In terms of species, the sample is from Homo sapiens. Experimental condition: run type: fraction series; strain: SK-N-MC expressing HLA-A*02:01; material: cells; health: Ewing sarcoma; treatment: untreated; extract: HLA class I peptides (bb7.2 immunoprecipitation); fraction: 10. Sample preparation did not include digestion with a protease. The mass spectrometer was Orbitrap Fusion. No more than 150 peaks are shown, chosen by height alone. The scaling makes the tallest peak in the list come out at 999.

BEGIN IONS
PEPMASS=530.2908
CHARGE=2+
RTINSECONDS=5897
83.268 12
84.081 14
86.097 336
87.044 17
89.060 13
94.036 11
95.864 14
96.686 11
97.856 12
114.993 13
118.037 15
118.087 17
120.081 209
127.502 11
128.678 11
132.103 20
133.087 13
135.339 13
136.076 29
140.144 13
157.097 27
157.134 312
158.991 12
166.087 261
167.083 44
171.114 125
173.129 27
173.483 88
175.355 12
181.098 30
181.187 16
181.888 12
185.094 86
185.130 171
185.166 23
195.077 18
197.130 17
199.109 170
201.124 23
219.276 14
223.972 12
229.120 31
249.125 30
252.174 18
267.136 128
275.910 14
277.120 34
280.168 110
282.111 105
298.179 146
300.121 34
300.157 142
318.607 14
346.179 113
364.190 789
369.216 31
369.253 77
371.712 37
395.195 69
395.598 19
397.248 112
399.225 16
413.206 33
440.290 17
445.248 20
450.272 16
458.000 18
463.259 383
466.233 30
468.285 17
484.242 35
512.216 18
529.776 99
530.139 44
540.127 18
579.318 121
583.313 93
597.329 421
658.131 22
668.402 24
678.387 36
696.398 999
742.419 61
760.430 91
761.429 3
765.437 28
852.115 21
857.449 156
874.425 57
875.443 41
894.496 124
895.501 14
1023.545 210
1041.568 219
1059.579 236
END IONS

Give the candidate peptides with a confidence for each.
ALDPSLVPTF (confidence 0.99)

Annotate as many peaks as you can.
y1 166.087
y2 267.136
y3 364.190
y4 463.259
y7 760.430
b2 185.130
b3 300.157
b5 484.242
b6 597.329
b7 696.398
b9 894.496
y2-18 249.125
y3-18 346.179
y4-18 445.248
y7-18 742.419
y8-18 857.449
b5-18 466.233
b6-18 579.318
b7-18 678.387
a2 157.134
a7 668.402
precursor 1059.579
internal PS-28 157.097
internal PS-18 167.083
internal PT-28 171.114
internal SL-28 173.129
internal PT-18 181.098
internal PS 185.094
internal VP 197.130
internal PT 199.109
internal SL 201.124
internal LD 229.120
internal PSL-18 280.168
internal DPS-18 282.111
internal PSL 298.179
internal DPS 300.121
internal PSLV 397.248
internal LDPS 413.206
L/I immonium 86.097
F immonium 120.081
y7 13C 761.429
b9 13C 895.501